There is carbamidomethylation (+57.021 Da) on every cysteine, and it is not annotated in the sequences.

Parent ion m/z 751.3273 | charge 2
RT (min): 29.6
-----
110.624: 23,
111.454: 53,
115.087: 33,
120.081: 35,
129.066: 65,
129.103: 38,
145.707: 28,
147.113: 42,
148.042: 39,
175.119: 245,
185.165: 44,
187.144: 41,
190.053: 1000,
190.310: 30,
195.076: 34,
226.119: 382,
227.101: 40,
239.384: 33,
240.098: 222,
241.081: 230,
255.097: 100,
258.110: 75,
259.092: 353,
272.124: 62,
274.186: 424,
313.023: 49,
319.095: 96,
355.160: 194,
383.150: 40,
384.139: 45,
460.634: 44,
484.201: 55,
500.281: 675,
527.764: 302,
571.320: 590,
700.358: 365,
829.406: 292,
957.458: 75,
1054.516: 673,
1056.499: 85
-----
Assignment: [Carbamyl]-M[Oxidation]EQPQEEAPEVR (90%)
Mods: carbamylation on the N-terminus and oxidation on M1 | Chemical formula: C60H96N18O25S | Mass error: -7.6 ppm | Share of listed intensity explained: 72% | Backbone bonds with an ion: 8 of 11 | Protein: Peroxisome proliferator-activated receptor delta (PPARD, Q03181) | Location: 1-12 | Measured neutral mass: 1500.640 Da | Order not shown by the fragments: M1-Q3, P9-E10
Peak labels: 175.12 -> y_1; 274.19 -> y_2; 500.28 -> y_4; 571.32 -> y_5; 700.36 -> y_6; 829.41 -> y_7; 957.46 -> y_8; 1054.52 -> y_9; 527.76 -> y_9^2; 226.12 -> internal-QP; 227.10 -> internal-PE; 240.10 -> internal-EQ-H2O; 241.08 -> internal-EE-H2O; 258.11 -> internal-EQ; 259.09 -> internal-EE; 355.16 -> internal-EQP; 484.20 -> internal-PQEE

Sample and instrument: Organism of origin: Homo sapiens. The peptides result from digestion with trypsin. Fragmentation mode: HCD.